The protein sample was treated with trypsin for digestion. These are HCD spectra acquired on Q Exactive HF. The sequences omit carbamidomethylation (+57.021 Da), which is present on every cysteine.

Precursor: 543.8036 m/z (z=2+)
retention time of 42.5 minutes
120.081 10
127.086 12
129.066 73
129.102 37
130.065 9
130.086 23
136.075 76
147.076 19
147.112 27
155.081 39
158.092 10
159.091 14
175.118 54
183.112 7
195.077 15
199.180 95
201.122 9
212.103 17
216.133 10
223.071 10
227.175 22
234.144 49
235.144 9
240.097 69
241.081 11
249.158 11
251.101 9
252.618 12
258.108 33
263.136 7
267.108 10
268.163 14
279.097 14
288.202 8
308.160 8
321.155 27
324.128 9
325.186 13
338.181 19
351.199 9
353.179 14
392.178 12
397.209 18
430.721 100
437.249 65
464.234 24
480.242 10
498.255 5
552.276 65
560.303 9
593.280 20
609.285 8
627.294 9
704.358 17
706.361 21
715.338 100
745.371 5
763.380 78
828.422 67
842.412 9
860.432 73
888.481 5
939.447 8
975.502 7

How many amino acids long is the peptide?
10 amino acid residues.

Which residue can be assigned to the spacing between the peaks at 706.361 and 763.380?
The gap comes to 57.019. The residue that fits is glycine (G), residue mass 57.021.

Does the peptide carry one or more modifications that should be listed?
No reportable modification.

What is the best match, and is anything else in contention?
LLPGLETESK
Reliability: 0.99

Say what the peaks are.
y1-H2O at 129.102, y1-NH3 at 130.086, y1 at 147.112, a2 at 199.180, y2-H2O at 216.133, b2 at 227.175, y2 at 234.144, internal-LPG at 268.163, internal-PGLE at 397.209, y8^2+ at 430.721, y4 at 464.234, internal-PGLET at 498.255, y5 at 593.280, internal-PGLETE at 627.294, y6 at 706.361, y7-H2O at 745.371, y7 at 763.380, y8 at 860.432